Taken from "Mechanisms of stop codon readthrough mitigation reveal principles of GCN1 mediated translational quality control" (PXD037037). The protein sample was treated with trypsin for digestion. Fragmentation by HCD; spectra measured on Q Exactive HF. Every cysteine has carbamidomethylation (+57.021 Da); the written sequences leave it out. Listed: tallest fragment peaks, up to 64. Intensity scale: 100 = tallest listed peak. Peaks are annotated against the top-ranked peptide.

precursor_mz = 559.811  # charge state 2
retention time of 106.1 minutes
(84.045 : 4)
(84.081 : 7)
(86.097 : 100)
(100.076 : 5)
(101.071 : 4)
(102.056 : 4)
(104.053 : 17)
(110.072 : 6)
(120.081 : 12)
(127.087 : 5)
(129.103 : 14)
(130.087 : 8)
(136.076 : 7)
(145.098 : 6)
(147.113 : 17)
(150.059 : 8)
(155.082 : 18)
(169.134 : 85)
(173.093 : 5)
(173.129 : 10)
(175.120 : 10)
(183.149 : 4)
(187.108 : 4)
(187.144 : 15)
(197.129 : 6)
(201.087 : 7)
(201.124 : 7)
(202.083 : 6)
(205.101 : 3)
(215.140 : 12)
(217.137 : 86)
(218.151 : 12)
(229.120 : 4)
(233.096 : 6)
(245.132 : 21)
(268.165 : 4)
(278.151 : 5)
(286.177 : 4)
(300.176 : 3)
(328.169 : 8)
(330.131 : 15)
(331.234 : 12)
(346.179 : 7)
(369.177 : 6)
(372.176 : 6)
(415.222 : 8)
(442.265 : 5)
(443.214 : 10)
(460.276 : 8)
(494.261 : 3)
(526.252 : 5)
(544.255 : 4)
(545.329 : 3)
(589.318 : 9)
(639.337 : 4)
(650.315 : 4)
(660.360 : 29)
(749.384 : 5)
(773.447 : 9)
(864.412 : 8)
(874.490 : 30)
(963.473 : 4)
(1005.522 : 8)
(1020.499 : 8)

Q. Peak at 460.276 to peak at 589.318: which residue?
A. The separation is 129.042, consistent with glutamate (E) at residue mass 129.043.

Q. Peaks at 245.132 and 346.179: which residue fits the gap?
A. The distance between the peaks is 101.047, which fits the residue mass of threonine (T), 101.048.

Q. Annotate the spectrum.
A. 84.045 (imm E-H2O), 84.081 (imm K-NH3), 86.097 (imm L/I), 102.056 (imm E), 104.053 (imm M), 129.103 (y1-H2O), 130.087 (y1-NH3), 147.113 (y1), 173.093 (AE-CO internal), 187.144 (TL-CO internal), 197.129 (TL-H2O internal), 201.087 (AE internal), 201.124 (y2-NH3), 205.101 (MT-CO internal), 215.140 (TL internal), 217.137 (a2), 218.151 (y2), 233.096 (MT internal), 245.132 (b2), 268.165 (TLA-H2O internal), 286.177 (TLA internal), 328.169 (b3-H2O), 330.131 (AEE internal), 331.234 (y3), 346.179 (b3), 372.176 (EEL internal), 415.222 (TLAE internal), 442.265 (y4-H2O), 443.214 (LAEE internal), 460.276 (y4), 494.261 (y9-H2O^2), 589.318 (y5), 660.360 (y6), 773.447 (y7), 874.490 (y8), 1005.522 (y9)

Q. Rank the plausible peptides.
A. {"IMTLAEELAK": "99%"}

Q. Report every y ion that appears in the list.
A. y1, y2, y3, y4, y5, y6, y7, y8 and y9.

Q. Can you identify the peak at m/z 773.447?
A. The m/z 773.447 peak is y7, meaning the last 7 residues (LAEELAK), charge 1+.

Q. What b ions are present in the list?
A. b2 and b3.

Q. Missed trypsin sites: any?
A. Missed sites: 0.